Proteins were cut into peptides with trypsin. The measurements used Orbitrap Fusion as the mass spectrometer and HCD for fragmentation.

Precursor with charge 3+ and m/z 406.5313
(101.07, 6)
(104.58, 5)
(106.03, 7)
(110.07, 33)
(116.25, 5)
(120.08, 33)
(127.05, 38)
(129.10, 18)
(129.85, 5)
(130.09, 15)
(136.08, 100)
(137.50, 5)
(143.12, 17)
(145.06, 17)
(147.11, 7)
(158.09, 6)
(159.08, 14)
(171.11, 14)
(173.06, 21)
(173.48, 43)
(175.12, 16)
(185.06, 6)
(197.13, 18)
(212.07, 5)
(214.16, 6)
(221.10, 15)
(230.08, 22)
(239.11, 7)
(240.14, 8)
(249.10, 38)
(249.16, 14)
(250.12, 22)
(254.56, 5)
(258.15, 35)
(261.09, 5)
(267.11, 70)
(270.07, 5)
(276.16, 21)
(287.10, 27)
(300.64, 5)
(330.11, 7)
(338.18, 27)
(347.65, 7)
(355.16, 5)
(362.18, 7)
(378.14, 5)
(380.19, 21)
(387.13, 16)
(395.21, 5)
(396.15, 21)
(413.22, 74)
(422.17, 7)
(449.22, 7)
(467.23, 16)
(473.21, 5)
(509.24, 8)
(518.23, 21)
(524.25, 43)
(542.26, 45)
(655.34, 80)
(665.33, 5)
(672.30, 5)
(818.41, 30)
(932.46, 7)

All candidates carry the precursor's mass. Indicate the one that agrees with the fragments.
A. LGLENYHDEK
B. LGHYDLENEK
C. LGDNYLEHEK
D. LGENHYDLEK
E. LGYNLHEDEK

The answer is C. The b and y ions that match come to 4 for A, 4 for B, 8 for C, 4 for D and 4 for E.

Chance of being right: 0.99
Peak labels:
136.08 Imm-Y
655.34 y5
413.22 y3
267.11 internal EH
542.26 y4
524.25 y4-H2O
249.10 internal EH-H2O
258.15 a3
110.07 Imm-H
818.41 y6
287.10 internal GDN
230.08 internal DN
380.19 internal LEH
173.06 internal GD
276.16 y2
396.15 internal EHE
129.10 y1-H2O
145.06 internal GD-CO
143.12 a2
130.09 y1-NH3
171.11 b2
509.24 internal LEHE
147.11 y1
932.46 y7
239.11 internal EH-CO
362.18 internal LEH-H2O
378.14 internal EHE-H2O
395.21 y3-H2O